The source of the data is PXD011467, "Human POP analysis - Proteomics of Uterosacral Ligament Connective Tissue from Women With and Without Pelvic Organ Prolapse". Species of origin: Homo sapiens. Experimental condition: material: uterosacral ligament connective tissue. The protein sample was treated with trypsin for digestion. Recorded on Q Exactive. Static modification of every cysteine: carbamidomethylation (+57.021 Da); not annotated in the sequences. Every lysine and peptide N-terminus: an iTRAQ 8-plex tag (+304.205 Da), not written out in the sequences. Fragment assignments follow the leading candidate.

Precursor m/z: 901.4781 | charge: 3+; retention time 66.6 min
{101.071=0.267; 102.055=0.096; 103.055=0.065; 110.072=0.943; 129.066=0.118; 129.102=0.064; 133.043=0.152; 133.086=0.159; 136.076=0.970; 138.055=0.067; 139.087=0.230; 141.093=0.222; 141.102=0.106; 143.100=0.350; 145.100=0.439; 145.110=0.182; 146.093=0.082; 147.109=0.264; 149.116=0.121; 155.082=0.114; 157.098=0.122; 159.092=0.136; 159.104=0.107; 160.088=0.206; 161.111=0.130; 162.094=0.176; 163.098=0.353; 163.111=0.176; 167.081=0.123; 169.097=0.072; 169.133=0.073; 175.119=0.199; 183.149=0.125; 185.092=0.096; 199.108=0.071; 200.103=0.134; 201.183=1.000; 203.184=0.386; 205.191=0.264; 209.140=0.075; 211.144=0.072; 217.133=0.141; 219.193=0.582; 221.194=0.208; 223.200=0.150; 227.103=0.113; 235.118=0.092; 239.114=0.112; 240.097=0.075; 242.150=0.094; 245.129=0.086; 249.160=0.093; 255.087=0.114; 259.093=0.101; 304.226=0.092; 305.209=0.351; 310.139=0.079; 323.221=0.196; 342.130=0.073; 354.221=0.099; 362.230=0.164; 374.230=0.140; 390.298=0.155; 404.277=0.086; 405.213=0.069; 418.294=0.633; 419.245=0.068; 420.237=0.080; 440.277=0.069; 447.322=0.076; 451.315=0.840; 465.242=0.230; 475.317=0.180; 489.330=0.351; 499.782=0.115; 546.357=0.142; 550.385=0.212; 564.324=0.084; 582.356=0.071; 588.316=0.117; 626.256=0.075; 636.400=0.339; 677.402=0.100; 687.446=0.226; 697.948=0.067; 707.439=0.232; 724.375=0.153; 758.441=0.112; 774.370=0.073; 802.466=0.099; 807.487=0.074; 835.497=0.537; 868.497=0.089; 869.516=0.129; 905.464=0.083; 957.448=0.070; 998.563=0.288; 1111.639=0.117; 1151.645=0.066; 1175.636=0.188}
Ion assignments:
101.071	imm. Q
102.055	imm. E
110.072	imm. H
133.043	imm. C(cam)
136.076	imm. Y
305.209	cleaved tag
390.298	a1
405.213	internal-QYL
418.294	b1
451.315	y1
489.330	b2
550.385	y2
588.316	y7^2
626.256	internal-PFEDH
636.400	b3
687.446	y3
707.439	b4
802.466	y4
835.497	b5
998.563	b6
1111.639	b7
1175.636	y7
Assignment: IAFAQYLQQCPFEDHVK
How sure: high
Mods: only the fixed ones
Theoretical neutral mass: 2701.4148 Da
Precursor error: -0.8 ppm
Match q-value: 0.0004
From protein: Albumin (ALB, P02768)
Residues: 49-65
Termini: one end was not made by the enzyme
Order taken from the database: Q8-C10, P11-E13